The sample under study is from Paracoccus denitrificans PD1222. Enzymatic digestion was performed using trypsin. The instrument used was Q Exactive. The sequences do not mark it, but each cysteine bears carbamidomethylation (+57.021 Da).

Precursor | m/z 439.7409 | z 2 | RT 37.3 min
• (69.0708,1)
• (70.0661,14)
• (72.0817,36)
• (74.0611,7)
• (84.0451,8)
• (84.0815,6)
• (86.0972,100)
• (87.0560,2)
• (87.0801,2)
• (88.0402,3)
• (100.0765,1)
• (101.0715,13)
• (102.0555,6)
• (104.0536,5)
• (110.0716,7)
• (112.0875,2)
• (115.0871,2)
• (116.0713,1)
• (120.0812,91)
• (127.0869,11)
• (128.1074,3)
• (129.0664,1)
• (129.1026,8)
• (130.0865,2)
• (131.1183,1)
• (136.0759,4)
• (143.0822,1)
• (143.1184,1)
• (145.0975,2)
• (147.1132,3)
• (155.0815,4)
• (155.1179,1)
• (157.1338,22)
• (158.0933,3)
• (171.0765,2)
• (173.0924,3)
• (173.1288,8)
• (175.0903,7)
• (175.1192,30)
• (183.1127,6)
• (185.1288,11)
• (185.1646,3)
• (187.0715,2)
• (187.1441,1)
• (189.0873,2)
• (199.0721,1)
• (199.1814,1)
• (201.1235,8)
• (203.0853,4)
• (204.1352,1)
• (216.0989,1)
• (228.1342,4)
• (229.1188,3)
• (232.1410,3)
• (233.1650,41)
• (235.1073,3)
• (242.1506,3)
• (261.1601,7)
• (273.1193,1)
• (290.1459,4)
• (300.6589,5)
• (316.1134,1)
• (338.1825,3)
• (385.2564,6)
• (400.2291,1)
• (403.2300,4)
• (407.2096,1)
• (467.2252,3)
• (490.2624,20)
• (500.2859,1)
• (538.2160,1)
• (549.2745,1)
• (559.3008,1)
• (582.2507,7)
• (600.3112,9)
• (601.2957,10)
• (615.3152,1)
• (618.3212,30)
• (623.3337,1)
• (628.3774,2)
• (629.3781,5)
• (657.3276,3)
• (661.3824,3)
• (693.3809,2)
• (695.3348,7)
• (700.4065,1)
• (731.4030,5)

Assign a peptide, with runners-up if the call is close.
FLQSLDR
Est. probability: 99%

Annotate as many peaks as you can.
y_1 at 175.1192, y_2 at 290.1459, y_3 at 403.2300, y_4 at 490.2624, y_5 at 618.3212, y_6 at 731.4030, b_2 at 261.1601, y_1-NH3 at 158.0933, y_2-NH3 at 273.1193, y_5-H2O at 600.3112, y_5-NH3 at 601.2957, y_5-H2O++ at 300.6589, a_2 at 233.1650, int SL-CO at 173.1288, int SL-H2O at 183.1127, int SL at 201.1235, int QS at 216.0989, int LD at 229.1188, int LQ at 242.1506, imm(Q-NH3) at 84.0451, imm(L/I) at 86.0972, imm(D) at 88.0402, imm(Q) at 101.0715, imm(R-NH3) at 112.0875, imm(F) at 120.0812